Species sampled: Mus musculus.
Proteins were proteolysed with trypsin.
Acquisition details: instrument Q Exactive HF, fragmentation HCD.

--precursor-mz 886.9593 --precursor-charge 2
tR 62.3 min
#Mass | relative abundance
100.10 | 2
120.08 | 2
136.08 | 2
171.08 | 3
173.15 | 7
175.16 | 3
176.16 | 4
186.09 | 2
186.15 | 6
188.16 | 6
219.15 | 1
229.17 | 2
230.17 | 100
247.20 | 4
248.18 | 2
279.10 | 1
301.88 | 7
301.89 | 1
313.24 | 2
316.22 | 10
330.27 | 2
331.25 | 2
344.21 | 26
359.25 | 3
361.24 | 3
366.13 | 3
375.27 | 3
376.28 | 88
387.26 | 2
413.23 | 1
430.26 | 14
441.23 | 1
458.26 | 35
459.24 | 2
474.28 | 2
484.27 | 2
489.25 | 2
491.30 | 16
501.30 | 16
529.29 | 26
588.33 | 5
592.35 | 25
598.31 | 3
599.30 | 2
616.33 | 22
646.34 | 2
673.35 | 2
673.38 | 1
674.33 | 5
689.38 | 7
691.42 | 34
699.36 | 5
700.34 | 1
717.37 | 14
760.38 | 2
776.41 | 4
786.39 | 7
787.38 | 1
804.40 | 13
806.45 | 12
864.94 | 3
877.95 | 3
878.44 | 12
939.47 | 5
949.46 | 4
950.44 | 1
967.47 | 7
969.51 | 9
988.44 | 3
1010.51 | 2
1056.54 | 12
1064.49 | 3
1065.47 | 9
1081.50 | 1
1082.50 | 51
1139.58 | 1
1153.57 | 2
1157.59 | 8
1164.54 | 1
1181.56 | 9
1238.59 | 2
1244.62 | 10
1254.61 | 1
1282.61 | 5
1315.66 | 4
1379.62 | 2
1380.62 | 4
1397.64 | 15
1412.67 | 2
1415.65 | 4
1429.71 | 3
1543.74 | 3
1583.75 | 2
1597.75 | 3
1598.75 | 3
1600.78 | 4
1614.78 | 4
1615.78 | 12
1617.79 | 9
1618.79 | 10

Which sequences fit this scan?
* (+229.16)-NNASTSYDVTDK(+229.16) (confidence 99%)

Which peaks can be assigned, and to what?
376.28,y1
491.30,y2
592.35,y3
691.42,y4
806.45,y5
969.51,y6
1056.54,y7
1157.59,y8
1244.62,y9
1315.66,y10
1429.71,y11
344.21,b1
458.26,b2
529.29,b3
616.33,b4
717.37,b5
804.40,b6
967.47,b7
1082.50,b8
1181.56,b9
1282.61,b10
1397.64,b11
359.25,y1-NH3
474.28,y2-NH3
1139.58,y8-H2O
1412.67,y11-NH3
441.23,b2-NH3
598.31,b4-H2O
599.30,b4-NH3
699.36,b5-H2O
700.34,b5-NH3
786.39,b6-H2O
787.38,b6-NH3
949.46,b7-H2O
950.44,b7-NH3
1064.49,b8-H2O
1065.47,b8-NH3
1164.54,b9-NH3
1379.62,b11-H2O
1380.62,b11-NH3
316.22,a1
430.26,a2
501.30,a3
588.33,a4
689.38,a5
776.41,a6
939.47,a7
1153.57,a9
877.95,precursor-H2O++
878.44,precursor-NH3++
186.09,NA internal
279.10,YD internal
366.13,SYD internal
136.08,Y immonium
230.17,cleaved tag

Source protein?
Large ribosomal subunit protein uL3-like (Rpl3l, E9PWZ3), residues 301 to 312.

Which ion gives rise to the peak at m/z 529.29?
The annotation at m/z 529.29 is b3, which stands for the first 3 residues (NNA), charge 1+.

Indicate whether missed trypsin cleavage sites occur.
It has none.

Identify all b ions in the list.
b1, b2, b3, b4, b5, b6, b7, b8, b9, b10 and b11.